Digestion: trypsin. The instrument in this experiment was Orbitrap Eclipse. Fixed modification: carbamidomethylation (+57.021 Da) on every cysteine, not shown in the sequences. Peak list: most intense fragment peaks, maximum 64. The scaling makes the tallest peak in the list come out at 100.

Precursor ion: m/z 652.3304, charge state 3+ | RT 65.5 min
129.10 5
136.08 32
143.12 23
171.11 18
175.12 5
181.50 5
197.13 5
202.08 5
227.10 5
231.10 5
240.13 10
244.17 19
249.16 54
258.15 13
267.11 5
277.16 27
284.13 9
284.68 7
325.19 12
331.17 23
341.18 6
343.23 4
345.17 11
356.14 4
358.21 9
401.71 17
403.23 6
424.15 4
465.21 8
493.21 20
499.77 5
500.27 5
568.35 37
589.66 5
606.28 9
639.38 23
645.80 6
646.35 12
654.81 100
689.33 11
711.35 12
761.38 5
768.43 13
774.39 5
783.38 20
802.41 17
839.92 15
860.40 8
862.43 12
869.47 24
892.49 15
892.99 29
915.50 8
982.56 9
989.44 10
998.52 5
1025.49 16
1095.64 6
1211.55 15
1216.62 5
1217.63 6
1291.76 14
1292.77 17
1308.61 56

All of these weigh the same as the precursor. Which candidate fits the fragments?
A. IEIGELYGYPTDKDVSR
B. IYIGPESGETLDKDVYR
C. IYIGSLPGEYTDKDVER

IYIGSLPGEYTDKDVER, labeled C.

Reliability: high, 99%
Peak labels: 136.08 (imm(Y)), 175.12 (y1), 240.13 (int IGS-18), 249.16 (a2), 258.15 (int IGS), 277.16 (b2), 284.13 (int PGE), 403.23 (y3), 606.28 (y10(2+)), 645.80 (y11-18(2+)), 646.35 (y5), 654.81 (y11(2+)), 711.35 (y12(2+)), 761.38 (y6), 783.38 (y14(2+)), 839.92 (y15(2+)), 862.43 (y7), 1025.49 (y8), 1211.55 (y10), 1308.61 (y11)
Looks chimeric with: VAPEEHPVLLTEAPLNPK [z=3] - 171.11 (b2), 244.17 (y2), 358.21 (y3), 568.35 (y5), 639.38 (y6), 768.43 (y7), 869.47 (y8), 982.56 (y9), 1095.64 (y10), 1291.76 (y12)